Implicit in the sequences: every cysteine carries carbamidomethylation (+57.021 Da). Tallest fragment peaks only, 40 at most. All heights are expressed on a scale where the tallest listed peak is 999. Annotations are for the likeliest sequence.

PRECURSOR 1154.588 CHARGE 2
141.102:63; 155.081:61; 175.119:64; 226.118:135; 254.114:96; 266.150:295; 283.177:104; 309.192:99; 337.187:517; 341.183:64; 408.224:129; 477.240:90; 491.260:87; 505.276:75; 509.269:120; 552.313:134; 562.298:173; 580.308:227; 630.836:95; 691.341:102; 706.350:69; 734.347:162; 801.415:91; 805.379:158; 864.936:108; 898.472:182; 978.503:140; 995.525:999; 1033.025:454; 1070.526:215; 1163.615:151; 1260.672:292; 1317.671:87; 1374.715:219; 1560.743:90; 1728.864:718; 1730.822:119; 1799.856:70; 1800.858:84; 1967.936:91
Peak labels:
ion	m/z
y1	175.119
y4	477.240
y7	801.415
y8	898.472
y9	995.525
y11	1163.615
y12	1260.672
y12++	630.836
y14	1374.715
y18	1728.864
y18++	864.936
y22++	1033.025
b4	341.183
b6	509.269
b7	580.308
y9-NH3	978.503
b2-H2O	155.081
b3-H2O	226.118
b6-H2O	491.260
b7-H2O	562.298
a7	552.313
internal APP	266.150
internal APPA	337.187
internal PAAPA	408.224
internal PPAAPA	505.276
Likeliest peptide: ATAPPAAPAGEGGPPAPPPNLTSNR (0.99)
Molecular formula: C100H158N30O33
Calculated monoisotopic mass: 2307.1608 Da
Explained intensity: 78%
From protein: Vesicle-associated membrane protein 2 (VAMP2, P63027)
Taxon: Homo sapiens

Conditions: The origin of the sample is Homo sapiens. Recorded for this sample: clinical group: histologically normal; time: adult; material: retina; extract: basic reversed-phase peptide fractionation; method: basic reversed-phase fractionation, LTQ Orbitrap Elite; fraction: 01. The technique used to fragment the peptides was HCD.